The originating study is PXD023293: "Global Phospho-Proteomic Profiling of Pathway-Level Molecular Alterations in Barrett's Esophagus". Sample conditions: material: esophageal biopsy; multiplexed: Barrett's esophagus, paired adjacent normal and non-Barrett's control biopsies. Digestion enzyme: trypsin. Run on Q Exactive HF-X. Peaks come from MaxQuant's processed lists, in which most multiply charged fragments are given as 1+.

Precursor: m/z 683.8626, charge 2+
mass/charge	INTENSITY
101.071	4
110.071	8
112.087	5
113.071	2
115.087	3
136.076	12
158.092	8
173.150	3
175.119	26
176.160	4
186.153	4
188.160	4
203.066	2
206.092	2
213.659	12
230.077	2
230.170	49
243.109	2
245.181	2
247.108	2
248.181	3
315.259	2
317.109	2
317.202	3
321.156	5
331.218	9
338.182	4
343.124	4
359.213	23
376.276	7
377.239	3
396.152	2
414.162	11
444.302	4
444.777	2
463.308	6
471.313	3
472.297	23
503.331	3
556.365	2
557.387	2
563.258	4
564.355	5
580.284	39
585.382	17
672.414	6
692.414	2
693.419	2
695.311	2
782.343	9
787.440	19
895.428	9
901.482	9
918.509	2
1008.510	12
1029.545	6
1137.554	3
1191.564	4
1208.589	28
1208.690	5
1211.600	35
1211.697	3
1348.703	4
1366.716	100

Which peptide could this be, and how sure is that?
(tmt)-ELISDNQYR (99%)

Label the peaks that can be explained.
175.119 is y1 | 338.182 is y2 | 580.284 is y4 | 695.311 is y5 | 782.343 is y6 | 895.428 is y7 | 1008.510 is y8 | 359.213 is b1 | 472.297 is b2 | 585.382 is b3 | 672.414 is b4 | 787.440 is b5 | 901.482 is b6 | 1029.545 is b7 | 158.092 is y1-NH3 | 321.156 is y2-NH3 | 563.258 is y4-NH3 | 331.218 is a1 | 444.302 is a2 | 557.387 is a3 | 1366.716 is prec | 203.066 is int. SD | 230.077 is int. DN | 243.109 is int. NQ | 317.109 is int. SDN | 101.071 is immonium Q | 112.087 is immonium R-NH3 | 136.076 is immonium Y | 230.170 is intact tag

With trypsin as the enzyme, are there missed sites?
No missed cleavages.

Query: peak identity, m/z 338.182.
m/z 338.182 is y2: the last 2 residues (YR), charge 1+.